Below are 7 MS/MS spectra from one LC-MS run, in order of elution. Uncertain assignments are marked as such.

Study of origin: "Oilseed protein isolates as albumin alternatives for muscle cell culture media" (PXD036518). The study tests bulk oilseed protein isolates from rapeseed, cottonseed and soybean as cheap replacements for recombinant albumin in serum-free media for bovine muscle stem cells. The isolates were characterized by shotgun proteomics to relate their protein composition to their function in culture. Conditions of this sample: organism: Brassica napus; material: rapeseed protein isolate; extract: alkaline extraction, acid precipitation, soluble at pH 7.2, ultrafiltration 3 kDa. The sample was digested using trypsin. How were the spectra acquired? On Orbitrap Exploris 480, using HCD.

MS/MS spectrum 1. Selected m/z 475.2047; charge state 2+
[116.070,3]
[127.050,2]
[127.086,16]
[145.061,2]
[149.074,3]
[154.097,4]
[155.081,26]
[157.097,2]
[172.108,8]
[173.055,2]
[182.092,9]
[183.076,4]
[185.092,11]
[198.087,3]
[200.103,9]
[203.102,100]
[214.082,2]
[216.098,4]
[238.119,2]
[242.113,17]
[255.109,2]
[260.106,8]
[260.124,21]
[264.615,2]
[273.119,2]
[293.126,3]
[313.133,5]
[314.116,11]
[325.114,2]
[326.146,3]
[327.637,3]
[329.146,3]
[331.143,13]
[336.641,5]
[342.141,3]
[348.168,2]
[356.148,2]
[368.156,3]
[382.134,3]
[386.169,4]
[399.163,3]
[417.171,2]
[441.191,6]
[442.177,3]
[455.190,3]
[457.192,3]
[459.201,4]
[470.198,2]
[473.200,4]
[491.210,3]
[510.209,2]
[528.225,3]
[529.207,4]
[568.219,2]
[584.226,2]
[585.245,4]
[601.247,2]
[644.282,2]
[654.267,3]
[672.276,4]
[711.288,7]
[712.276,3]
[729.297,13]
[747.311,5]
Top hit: QAMQSGSGPS
Match probability: 99%
Modifications: none
Assignments: 203.102 (y_2), 155.081 (int. GP), 260.124 (y_3), 242.113 (y_3-H2O), 127.086 (int. GP-CO), 331.143 (b_3), 729.297 (b_8-H2O), 185.092 (y_2-H2O), 314.116 (b_3-NH3), 182.092 (b_2-H2O), 200.103 (b_2), 260.106 (int. MQ), 172.108 (a_2), 441.191 (b_4-H2O), 313.133 (b_3-H2O), 747.311 (b_8), 672.276 (b_7-H2O), 529.207 (b_5-NH3), 216.098 (int. QS), 459.201 (b_4), 183.076 (b_2-NH3), 386.169 (y_5-H2O), 585.245 (b_6-H2O), 473.200 (y_6-H2O), 329.146 (y_4-H2O), 198.087 (int. QS-H2O), 528.225 (b_5-H2O), 491.210 (y_6), 442.177 (b_4-NH3), 273.119 (int. QSG), 127.050 (int. SG-H2O), 255.109 (int. QSG-H2O), 145.061 (int. SG)

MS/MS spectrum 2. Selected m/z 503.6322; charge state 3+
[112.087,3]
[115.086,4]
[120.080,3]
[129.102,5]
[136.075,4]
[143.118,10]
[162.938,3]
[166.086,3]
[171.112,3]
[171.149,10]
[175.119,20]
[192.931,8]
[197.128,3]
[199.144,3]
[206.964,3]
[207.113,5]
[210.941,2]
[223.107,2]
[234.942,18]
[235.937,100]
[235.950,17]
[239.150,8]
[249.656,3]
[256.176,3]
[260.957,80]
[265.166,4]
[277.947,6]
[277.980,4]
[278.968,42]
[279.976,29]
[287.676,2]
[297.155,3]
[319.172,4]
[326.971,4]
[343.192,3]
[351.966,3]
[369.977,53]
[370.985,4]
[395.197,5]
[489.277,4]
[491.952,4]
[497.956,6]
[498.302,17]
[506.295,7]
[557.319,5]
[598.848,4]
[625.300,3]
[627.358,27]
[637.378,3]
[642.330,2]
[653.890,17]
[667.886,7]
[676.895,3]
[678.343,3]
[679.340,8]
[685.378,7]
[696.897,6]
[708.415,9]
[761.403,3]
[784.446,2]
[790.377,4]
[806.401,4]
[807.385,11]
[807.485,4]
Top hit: VRGPFQVARPP[+15.9949]LR
Match probability: 25%
Alternatives: VRGPFQVARPP[+15.9949]IR (25%); VRGPFQVARP[+15.9949]PLR (25%)
Assignments (top candidate): 627.358 (y_11++), 175.119 (y_1), 498.302 (y_4), 708.415 (y_6-NH3), 239.150 (b_2-NH3), 685.378 (b_6), 506.295 (b_9++), 667.886 (b_12++), 497.956 (precursor-NH3+++), 696.897 (y_12-NH3++), 557.319 (b_5), 598.848 (y_10++), 807.485 (y_7-NH3), 256.176 (b_2), 249.656 (y_4++), 112.087 (imm. R-NH3), 637.378 (y_5-NH3), 120.080 (b_2-NH3++), 343.192 (b_6++), 784.446 (b_7)

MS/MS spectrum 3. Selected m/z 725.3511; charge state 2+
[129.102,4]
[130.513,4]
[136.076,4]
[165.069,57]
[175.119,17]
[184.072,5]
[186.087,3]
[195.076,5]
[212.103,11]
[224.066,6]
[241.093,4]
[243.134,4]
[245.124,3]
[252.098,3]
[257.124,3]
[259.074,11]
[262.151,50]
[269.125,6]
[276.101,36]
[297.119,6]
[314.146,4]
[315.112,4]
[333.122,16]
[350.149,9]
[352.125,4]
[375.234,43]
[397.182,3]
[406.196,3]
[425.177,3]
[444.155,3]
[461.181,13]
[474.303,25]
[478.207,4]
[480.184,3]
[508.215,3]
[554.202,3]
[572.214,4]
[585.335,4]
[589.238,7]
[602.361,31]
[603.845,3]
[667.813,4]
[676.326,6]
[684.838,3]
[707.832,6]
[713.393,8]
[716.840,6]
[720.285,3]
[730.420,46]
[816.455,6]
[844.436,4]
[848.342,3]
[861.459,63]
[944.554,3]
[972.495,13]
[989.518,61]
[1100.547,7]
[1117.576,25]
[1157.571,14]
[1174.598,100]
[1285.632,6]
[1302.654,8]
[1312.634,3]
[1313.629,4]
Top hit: M[+15.9949]QGQQMQQVISR
Match probability: 99%
Modifications: oxidation on M1
Assignments: 1174.598 (y_10), 861.459 (y_7), 989.518 (y_8), 262.151 (y_2), 730.420 (y_6), 375.234 (y_3), 276.101 (b_2), 602.361 (y_5), 1117.576 (y_9), 474.303 (y_4), 175.119 (y_1), 333.122 (b_3), 1157.571 (y_10-NH3), 461.181 (b_4), 972.495 (y_8-NH3), 259.074 (b_2-NH3), 212.103 (b_2-CH4SO), 713.393 (y_6-NH3), 1302.654 (y_11), 1100.547 (y_9-NH3), 589.238 (b_5), 1285.632 (y_11-NH3), 716.840 (precursor-NH3++), 269.125 (b_3-CH4SO), 314.146 (int. QGQ), 315.112 (b_3-H2O), 572.214 (b_5-NH3), 844.436 (y_7-NH3), 585.335 (y_5-NH3), 720.285 (b_6), 245.124 (y_2-NH3), 186.087 (int. QG), 257.124 (int. QQ), 397.182 (b_4-CH4SO), 848.342 (b_7), 444.155 (b_4-NH3)

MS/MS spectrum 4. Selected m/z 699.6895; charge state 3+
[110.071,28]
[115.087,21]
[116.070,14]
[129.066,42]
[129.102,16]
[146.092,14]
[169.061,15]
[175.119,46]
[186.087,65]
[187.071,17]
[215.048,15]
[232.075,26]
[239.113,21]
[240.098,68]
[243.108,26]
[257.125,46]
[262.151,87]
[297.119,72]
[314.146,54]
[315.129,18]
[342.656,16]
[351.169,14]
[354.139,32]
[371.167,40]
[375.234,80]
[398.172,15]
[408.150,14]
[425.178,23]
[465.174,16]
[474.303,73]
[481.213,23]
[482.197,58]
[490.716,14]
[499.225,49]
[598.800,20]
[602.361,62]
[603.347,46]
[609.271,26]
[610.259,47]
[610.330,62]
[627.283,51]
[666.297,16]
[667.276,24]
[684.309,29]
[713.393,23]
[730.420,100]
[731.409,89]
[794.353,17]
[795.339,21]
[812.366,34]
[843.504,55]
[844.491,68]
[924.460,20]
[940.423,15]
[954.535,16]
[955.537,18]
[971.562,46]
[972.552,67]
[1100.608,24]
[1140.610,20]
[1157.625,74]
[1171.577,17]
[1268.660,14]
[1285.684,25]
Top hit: QQGGQQGQQGQ[+0.9840]QLQQVISR
Match probability: 55%
Alternatives: QQGGQQGQQGQQ[+0.9840]LQQVISR (35%)
The site of the modification is ambiguous.
Assignments (top candidate): 730.420 (y_6), 262.151 (y_2), 375.234 (y_3), 1157.625 (y_10), 474.303 (y_4), 297.119 (b_3-NH3), 240.098 (b_2-NH3), 186.087 (int. QG), 602.361 (y_5), 482.197 (b_5-NH3), 843.504 (y_7), 314.146 (b_3), 627.283 (b_6), 499.225 (b_5), 610.259 (b_6-NH3), 971.562 (y_8), 175.119 (y_1), 257.125 (b_2), 371.167 (b_4), 812.366 (b_8), 354.139 (b_4-NH3), 684.309 (b_7), 609.271 (b_6-H2O), 243.108 (int. QGG), 1285.684 (y_11), 1100.608 (y_9), 667.276 (b_7-NH3), 481.213 (b_5-H2O), 713.393 (y_6-NH3), 239.113 (b_2-H2O), 795.339 (b_8-NH3), 1140.610 (y_10-NH3), 315.129 (int. QGQ[+0.9840]), 955.537 (y_8-NH3 iso1), 794.353 (b_8-H2O), 187.071 (int. GQ[+0.9840]), 666.297 (b_7-H2O), 954.535 (y_8-NH3), 940.423 (b_9), 1268.660 (y_11-NH3)

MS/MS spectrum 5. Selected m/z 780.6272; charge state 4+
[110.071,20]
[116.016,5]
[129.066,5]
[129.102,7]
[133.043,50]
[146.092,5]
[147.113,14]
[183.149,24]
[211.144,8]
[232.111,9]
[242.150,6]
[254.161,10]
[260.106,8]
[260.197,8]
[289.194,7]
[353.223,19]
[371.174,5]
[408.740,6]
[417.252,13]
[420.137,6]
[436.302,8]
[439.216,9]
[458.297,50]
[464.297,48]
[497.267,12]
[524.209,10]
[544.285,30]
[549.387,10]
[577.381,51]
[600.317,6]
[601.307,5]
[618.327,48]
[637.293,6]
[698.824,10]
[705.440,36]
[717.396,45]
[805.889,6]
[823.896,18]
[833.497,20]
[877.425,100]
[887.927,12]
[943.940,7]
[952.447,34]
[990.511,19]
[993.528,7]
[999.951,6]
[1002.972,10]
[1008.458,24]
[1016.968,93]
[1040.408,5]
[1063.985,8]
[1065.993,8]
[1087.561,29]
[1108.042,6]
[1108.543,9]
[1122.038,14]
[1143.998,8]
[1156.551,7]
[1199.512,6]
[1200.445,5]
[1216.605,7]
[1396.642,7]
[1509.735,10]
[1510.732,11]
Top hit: RPPLLQQC[+57.0215]C[+57.0215]NELHQEEPLC[+57.0215]VC[+57.0215]PTLK
Match probability: 99%
Modifications: carbamidomethylation on C8, carbamidomethylation on C9, carbamidomethylation on C19 and carbamidomethylation on C21
Assignments: 877.425 (y_7), 1016.968 (b_16++), 577.381 (b_5), 133.043 (imm. C(cam)), 458.297 (y_4), 618.327 (y_5), 464.297 (b_4), 717.396 (y_6), 705.440 (b_6), 952.447 (b_15++), 544.285 (y_9++), 1087.561 (y_9), 1008.458 (b_16-NH3++), 183.149 (int. PL-CO), 833.497 (b_7), 110.071 (imm. H), 990.511 (y_8), 353.223 (b_6++), 823.896 (b_13++), 1122.038 (b_18++), 147.113 (y_1), 417.252 (b_7++), 497.267 (b_8++), 887.927 (b_14++), 1510.732 (b_12 iso1), 254.161 (b_2), 524.209 (int. HQEE), 549.387 (a_5), 698.824 (b_11++), 1509.735 (b_12), 232.111 (int. C[+57.0215]V-CO), 439.216 (y_7++), 1063.985 (y_17++), 211.144 (int. PL), 1143.998 (y_18++), 260.106 (int. C[+57.0215]V), 436.302 (a_4), 260.197 (y_2), 993.528 (b_8), 1396.642 (b_11), 1216.605 (y_10), 943.940 (b_15-NH3++), 129.102 (y_1-H2O), 289.194 (b_5++), 1199.512 (y_19-NH3++), 408.740 (b_7-NH3++), 420.137 (int. C[+57.0215]VC[+57.0215]), 600.317 (y_5-H2O), 805.889 (y_13++), 242.150 (int. LQ), 371.174 (int. PLC[+57.0215])

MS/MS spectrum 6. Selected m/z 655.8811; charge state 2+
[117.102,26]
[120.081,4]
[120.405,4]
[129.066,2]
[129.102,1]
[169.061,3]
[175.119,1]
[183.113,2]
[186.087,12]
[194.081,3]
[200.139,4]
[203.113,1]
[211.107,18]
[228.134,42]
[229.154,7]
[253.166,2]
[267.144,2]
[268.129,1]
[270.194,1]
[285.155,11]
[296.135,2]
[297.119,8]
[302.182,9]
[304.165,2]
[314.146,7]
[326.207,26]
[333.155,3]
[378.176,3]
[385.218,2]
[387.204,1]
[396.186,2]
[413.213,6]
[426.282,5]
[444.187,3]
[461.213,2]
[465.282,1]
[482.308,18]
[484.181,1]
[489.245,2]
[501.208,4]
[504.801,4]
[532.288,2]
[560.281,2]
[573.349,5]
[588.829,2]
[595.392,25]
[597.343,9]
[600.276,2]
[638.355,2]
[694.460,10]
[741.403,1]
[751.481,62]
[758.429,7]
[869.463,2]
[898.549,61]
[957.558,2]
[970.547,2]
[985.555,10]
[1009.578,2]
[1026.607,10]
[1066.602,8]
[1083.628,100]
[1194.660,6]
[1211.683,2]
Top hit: VQGQFGVIRPPL
Match probability: 99%
Modifications: none
Assignments: 1083.628 (y_10), 751.481 (y_7), 898.549 (y_8), 228.134 (b_2), 326.207 (y_3), 595.392 (y_5), 211.107 (b_2-NH3), 482.308 (y_4), 186.087 (int. QG), 285.155 (b_3), 694.460 (y_6), 1026.607 (y_9), 985.555 (b_9), 1066.602 (y_10-NH3), 314.146 (int. QGQ), 229.154 (y_2), 1194.660 (y_11-NH3), 413.213 (b_4), 426.282 (int. GVIR), 200.139 (a_2), 120.081 (imm. F), 333.155 (int. GQF), 532.288 (a_5), 600.276 (b_6-NH3), 396.186 (b_4-NH3), 1211.683 (y_11), 560.281 (b_5), 461.213 (int. QGQF), 385.218 (a_4), 957.558 (a_9), 304.165 (int. FGV), 267.144 (b_3-H2O), 1009.578 (y_9-NH3), 465.282 (y_4-NH3), 270.194 (int. IR), 268.129 (b_3-NH3)

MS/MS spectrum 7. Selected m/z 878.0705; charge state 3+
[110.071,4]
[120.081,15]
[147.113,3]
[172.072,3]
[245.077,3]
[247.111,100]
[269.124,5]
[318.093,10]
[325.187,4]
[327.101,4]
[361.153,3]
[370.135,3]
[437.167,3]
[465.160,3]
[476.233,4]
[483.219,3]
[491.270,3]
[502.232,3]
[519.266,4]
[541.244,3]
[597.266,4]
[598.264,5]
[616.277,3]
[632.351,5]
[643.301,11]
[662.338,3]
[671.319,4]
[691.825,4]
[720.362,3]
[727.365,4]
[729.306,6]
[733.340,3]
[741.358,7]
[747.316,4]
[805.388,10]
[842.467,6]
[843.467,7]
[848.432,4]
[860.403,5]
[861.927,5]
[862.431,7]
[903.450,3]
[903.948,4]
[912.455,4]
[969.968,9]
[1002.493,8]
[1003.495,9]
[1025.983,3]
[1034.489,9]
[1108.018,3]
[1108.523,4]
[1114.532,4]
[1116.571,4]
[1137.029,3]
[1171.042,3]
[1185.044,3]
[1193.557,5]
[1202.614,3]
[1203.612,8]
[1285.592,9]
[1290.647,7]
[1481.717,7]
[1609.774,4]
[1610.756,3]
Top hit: GNPIHLTDEHGNPVQLTDEFGNPM
Match probability: 99%
Modifications: none
Assignments: 247.111 (y_2), 120.081 (imm. F), 643.301 (b_12++), 805.388 (b_15++), 1285.592 (b_12), 969.968 (b_18++), 1034.489 (b_19++), 862.431 (b_16++ iso1), 741.358 (b_14++), 1481.717 (b_14), 269.124 (b_3), 861.927 (b_16++), 1193.557 (b_22++), 632.351 (b_6), 1114.532 (b_10), 110.071 (imm. H), 1108.523 (b_20++ iso1), 1609.774 (b_15), 903.948 (b_17-NH3++), 848.432 (b_8), 519.266 (b_5), 912.455 (b_17++), 325.187 (int. NPI), 691.825 (b_13++), 172.072 (b_2), 1185.044 (b_22-NH3++), 245.077 (int. DE), 361.153 (y_3), 491.270 (a_5), 1025.983 (b_19-NH3++), 1108.018 (b_20++), 903.450 (b_17-H2O++)